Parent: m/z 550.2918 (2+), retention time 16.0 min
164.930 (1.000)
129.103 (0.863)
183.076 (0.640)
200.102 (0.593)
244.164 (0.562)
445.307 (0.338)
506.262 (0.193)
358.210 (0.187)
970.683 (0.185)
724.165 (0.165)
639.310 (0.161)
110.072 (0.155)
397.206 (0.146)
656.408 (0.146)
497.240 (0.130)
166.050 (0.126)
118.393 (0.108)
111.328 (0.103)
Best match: AQEDGIKNPK (highly likely)
Monoisotopic mass: 1098.5669 Da | Backbone bonds with an ion: 4 of 9 | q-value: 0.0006 | Residues the ladder does not order: A1-Q2, E3-D4, G5-K7, P9-K10
Assigned peaks:
244.164  y2 +PK
358.210  y3 +N
656.408  y6 +GIK
200.102  b2 +AQ
129.103  y1-H2O
506.262  y9-NH3++
183.076  b2-NH3

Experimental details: The sample: material: cell pellet. The sample was digested using trypsin. Instrument used: Q Exactive.